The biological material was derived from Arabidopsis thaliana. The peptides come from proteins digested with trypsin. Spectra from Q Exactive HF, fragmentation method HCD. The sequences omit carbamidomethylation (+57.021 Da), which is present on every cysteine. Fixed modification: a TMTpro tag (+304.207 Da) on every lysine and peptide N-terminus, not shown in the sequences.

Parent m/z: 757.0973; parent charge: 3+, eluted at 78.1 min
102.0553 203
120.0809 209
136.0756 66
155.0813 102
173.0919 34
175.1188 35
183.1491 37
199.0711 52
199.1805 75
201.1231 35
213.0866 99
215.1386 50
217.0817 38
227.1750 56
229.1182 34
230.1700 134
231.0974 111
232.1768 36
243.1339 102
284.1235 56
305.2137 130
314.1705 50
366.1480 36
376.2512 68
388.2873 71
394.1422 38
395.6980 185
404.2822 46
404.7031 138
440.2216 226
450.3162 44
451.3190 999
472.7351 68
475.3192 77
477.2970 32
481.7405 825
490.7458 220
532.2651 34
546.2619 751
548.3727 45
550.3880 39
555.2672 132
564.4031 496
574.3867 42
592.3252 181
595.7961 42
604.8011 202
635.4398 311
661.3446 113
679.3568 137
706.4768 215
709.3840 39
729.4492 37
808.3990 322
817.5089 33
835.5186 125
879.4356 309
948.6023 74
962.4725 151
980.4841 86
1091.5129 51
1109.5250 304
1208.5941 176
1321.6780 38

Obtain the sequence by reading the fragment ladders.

Precursor m/z 757.0973, charge 3+, neutral mass 2268.270 Da.

Stepping through the y ions from the C-terminus, beginning from water plus a proton (19.018):
y1 451.3190: +432.3012 = K(+304.21)
y2 564.4031: +113.0841 = L/I
y3 635.4398: +71.0367 = A
y4 706.4768: +71.0370 = A
y5 835.5186: +129.0418 = E
y6 948.6023: +113.0837 = L/I
From the last y ion to the intact peptide (MH+): 1320.68 = a gap that this step does not resolve

In the b series, reading runs from the N-terminus and begins at a proton (1.007):
b1 376.2512: +375.2439 = A with the terminal +304.21
b2 477.2970: +101.0458 = T
b3 592.3252: +115.0282 = D
b4 679.3568: +87.0316 = S
b5 808.3990: +129.0422 = E
b6 879.4356: +71.0366 = A
b7 980.4841: +101.0485 = T
b8 1109.5250: +129.0409 = E
b9 1208.5941: +99.0691 = V
b10 1321.6780: +113.0839 = L/I

Match: ATDSEATEVIIEAALK, calculated mass 2268.271 Da. Caveat: nothing in these steps tells L from I.

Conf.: 99%
Explained peaks: E immonium (102.0553) | int AT-H2O (155.0813) | int AT (173.0919) | int TD-H2O (199.0711) | int II-CO (199.1805) | int EV-CO (201.1231) | int TE-H2O (213.0866) | int IE-CO (215.1386) | int TD (217.0817) | int II (227.1750) | int EV (229.1182) | int TE (231.0974) | int IE (243.1339) | whole tag (305.2137) | int IEA (314.1705) | b1 (376.2512) | y1 (451.3190) | b2 (477.2970) | y2 (564.4031) | b3 (592.3252) | y3 (635.4398) | b4-H2O (661.3446) | b4 (679.3568) | y4 (706.4768) | b5 (808.3990) | y5-H2O (817.5089) | y5 (835.5186) | b6 (879.4356) | y6 (948.6023) | b7-H2O (962.4725) | b7 (980.4841) | b8-H2O (1091.5129) | b8 (1109.5250) | b9 (1208.5941) | b10 (1321.6780)